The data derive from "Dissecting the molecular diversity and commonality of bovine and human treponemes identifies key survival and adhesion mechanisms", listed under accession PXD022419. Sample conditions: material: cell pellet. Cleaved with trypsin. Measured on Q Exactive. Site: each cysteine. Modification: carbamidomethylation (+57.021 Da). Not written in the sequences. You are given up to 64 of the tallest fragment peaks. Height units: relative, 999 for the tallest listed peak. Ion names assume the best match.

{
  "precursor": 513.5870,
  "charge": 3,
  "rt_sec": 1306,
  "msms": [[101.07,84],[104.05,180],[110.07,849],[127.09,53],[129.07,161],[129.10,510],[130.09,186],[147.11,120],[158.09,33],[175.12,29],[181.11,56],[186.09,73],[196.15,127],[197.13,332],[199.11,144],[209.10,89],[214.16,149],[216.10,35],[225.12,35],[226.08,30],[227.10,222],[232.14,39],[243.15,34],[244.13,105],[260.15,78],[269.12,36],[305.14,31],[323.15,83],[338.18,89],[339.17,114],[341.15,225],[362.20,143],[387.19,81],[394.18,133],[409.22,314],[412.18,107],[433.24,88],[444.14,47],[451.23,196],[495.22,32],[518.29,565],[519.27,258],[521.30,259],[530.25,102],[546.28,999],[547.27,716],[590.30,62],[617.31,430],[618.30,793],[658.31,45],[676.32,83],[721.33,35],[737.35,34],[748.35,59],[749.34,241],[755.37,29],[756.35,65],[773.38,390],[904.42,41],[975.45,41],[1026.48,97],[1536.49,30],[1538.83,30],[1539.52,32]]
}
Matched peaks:
101.07: a1
104.05: immonium M
110.07: immonium H
129.10: y1-18
130.09: y1-17
147.11: y1
158.09: internal NA-28
181.11: internal AH-28
186.09: internal NA
199.11: internal PE-28
209.10: internal AH
214.16: a2
216.10: internal TN
225.12: b2-17
227.10: internal PE
243.15: y2-18
244.13: y2-17
323.15: internal NAH
338.18: b3-18
339.17: b3-17
341.15: internal PEN
362.20: y3
387.19: y7^2+
394.18: internal NAHA
409.22: b4-18
412.18: internal PENA
433.24: y4
530.25: y5-17
546.28: b5-18
547.27: b5-17
617.31: b6-18
618.30: b6-17
658.31: y6-18
676.32: y6
748.35: b7-18
749.34: b7-17
755.37: y7-18
756.35: y7-17
773.38: y7
904.42: y8
975.45: y9
Proposed peptide: QINAHAMPENATNK, 0.99
Elemental formula: C63H103N21O22S
Calculated monoisotopic mass: 1537.7307 Da
Mass error: +5.5 ppm
Cleavages seen: 7 of 13
Source protein: BIG2 domain-containing protein (HMPREF9195_00010, A0AA87TFW0)
Protein positions: 227-240
Neutral mass: 1537.739 Da
Order not shown by the fragments: Q1-H5, E9-N10, T12-N13